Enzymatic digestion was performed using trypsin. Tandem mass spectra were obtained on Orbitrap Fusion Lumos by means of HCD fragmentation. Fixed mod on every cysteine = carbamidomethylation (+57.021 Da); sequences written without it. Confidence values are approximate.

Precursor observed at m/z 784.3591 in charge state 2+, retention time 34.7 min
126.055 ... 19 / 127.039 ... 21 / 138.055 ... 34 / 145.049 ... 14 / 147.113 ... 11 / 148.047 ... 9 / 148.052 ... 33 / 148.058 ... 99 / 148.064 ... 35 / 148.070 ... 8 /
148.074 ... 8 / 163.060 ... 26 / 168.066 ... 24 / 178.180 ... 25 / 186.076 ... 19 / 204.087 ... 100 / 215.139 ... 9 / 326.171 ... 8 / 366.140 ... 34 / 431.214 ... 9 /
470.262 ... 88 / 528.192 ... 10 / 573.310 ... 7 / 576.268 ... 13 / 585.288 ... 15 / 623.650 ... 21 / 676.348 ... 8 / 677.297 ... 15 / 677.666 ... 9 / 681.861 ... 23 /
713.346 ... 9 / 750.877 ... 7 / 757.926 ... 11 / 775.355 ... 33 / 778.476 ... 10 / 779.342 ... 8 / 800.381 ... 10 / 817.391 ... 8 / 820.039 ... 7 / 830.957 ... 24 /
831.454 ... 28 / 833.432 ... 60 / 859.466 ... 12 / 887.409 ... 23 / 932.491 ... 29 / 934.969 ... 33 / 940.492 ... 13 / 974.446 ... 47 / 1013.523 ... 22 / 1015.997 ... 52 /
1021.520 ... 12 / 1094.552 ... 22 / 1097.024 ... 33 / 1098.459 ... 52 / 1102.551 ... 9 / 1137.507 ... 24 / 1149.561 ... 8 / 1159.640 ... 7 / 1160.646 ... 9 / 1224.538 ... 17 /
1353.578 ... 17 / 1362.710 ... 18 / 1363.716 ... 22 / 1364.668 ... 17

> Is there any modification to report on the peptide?
Modifications to report: none.

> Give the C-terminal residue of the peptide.
K, lysine.

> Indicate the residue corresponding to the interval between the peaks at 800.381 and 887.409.
The spacing of 87.028 matches serine (S), whose residue mass is 87.032.

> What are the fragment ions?
y1 = 147.11 | y4 = 470.26 | y5 = 585.29 | y6 = 713.35 | y7 = 800.38 | y8 = 887.41 | y9 = 974.45 | y10 = 1137.51 | y11 = 1224.54 | y12 = 1353.58 | y12^2 = 677.30 | b2 = 215.14 | b4 = 431.21 | b10 = 1098.46 | b3-H2O = 326.17 | b5-H2O = 576.27 | prec-H2O^2 = 775.36

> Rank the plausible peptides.
LTESYSSSQDPPEK (0.99)

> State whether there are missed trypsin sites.
No missed cleavages.

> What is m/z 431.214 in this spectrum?
That peak, m/z 431.214, is b4: the first 4 residues (LTES), charge 1+.